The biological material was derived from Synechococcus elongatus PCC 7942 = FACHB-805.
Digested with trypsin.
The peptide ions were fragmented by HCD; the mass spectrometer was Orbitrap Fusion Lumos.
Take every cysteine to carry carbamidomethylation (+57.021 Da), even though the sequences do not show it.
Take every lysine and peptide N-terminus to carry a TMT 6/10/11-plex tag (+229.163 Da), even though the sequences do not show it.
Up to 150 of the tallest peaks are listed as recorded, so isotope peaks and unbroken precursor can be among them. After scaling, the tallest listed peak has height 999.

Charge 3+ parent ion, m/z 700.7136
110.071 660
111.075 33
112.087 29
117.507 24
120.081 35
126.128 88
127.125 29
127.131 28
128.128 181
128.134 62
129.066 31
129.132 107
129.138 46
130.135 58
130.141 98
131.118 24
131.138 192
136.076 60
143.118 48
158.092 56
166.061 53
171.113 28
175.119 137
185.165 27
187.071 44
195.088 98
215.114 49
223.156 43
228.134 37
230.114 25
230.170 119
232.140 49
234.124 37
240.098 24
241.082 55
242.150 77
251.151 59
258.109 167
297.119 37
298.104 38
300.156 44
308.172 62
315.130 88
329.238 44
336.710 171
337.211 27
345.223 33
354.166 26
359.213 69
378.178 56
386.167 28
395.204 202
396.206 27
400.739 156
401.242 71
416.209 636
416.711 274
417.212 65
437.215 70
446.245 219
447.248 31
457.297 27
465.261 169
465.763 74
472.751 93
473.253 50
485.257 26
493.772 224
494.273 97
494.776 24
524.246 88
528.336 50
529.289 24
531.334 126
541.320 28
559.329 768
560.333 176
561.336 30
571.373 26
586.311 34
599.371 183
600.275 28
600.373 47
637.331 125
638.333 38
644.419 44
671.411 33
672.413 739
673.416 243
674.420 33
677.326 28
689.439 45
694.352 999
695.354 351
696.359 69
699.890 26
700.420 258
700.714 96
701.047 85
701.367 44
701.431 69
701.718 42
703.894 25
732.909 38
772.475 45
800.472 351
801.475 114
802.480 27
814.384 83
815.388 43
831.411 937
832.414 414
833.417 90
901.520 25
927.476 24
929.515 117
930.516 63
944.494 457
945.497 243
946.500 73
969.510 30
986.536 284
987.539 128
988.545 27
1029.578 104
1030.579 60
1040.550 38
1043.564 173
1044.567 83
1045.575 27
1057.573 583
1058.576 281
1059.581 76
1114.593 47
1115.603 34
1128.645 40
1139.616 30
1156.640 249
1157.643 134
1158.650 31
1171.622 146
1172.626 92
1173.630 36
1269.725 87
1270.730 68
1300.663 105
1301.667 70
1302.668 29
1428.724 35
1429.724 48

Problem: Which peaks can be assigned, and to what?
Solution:
110.071	immonium H
111.075	immonium H 13C
112.087	immonium R-NH3
126.128	reporter
127.125	reporter
127.131	reporter
128.128	reporter
128.134	reporter
129.066	internal GA
129.132	reporter
129.138	reporter
130.135	reporter
130.141	reporter
131.138	reporter
136.076	immonium Y
143.118	internal AV-CO
158.092	y1-NH3
171.113	internal AV
175.119	y1
187.071	internal EG
195.088	internal HG
215.114	y2-NH3
223.156	internal IH-CO
228.134	internal GAV
230.114	internal QE-CO
230.170	whole tag
232.140	y2
240.098	internal QE-H2O
242.150	internal LQ
251.151	internal IH
258.109	internal QE
297.119	internal QEG-H2O
300.156	internal GLE
308.172	internal IHG
315.130	internal QEG
359.213	b1
378.178	y3-NH3
386.167	internal QEGA
395.204	y3
396.206	y3 13C
416.209	y7^2
416.711	y7^2 13C
417.212	y7^2 13C2
437.215	internal HGLE
446.245	b2
447.248	b2 13C
472.751	y8^2
473.253	y8^2 13C
524.246	y4
531.334	a3
541.320	b3-H2O
559.329	b3
560.333	b3 13C
561.336	b3 13C2
586.311	y11^2
637.331	y5
638.333	y5 13C
644.419	a4
672.413	b4
673.416	b4 13C
674.420	b4 13C2
677.326	y6-NH3
694.352	y6
695.354	y6 13C
696.359	y6 13C2
700.714	precursor^3
701.047	precursor^3 13C
703.894	b11^2
772.475	a5
800.472	b5
801.475	b5 13C
802.480	b5 13C2
814.384	y7-NH3
815.388	y7-NH3 13C
831.411	y7
832.414	y7 13C
833.417	y7 13C2
901.520	a6
927.476	y8-NH3
929.515	b6
930.516	b6 13C
944.494	y8
945.497	y8 13C
946.500	y8 13C2
969.510	b7-NH3
986.536	b7
987.539	b7 13C
988.545	b7 13C2
1029.578	a8
1030.579	a8 13C
1040.550	b8-NH3
1043.564	y9
1044.567	y9 13C
1045.575	y9 13C2
1057.573	b8
1058.576	b8 13C
1059.581	b8 13C2
1114.593	y10
1115.603	y10 13C
1128.645	a9
1139.616	b9-NH3
1156.640	b9
1157.643	b9 13C
1158.650	b9 13C2
1171.622	y11
1172.626	y11 13C
1173.630	y11 13C2
1269.725	b10
1270.730	b10 13C
1300.663	y12
1301.667	y12 13C
1302.668	y12 13C2
1428.724	y13
1429.724	y13 13C

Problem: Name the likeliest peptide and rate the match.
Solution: ESILQEGAVIHGLEYGR
Chance of being right: 0.99

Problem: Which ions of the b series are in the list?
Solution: b1, b2, b3, b4, b5, b6, b7, b8, b9, b10 and b11.

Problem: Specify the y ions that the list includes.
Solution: y1, y2, y3, y4, y5, y6, y7, y8, y9, y10, y11, y12 and y13.

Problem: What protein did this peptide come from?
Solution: Carboxysome assembly protein CcmM (ccmM, Q03513), residues 63 to 79; the same sequence is also encoded elsewhere (other genes: 1).

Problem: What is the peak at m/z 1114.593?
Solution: m/z 1114.593 is y10: the last 10 residues (AVIHGLEYGR), charge 1+.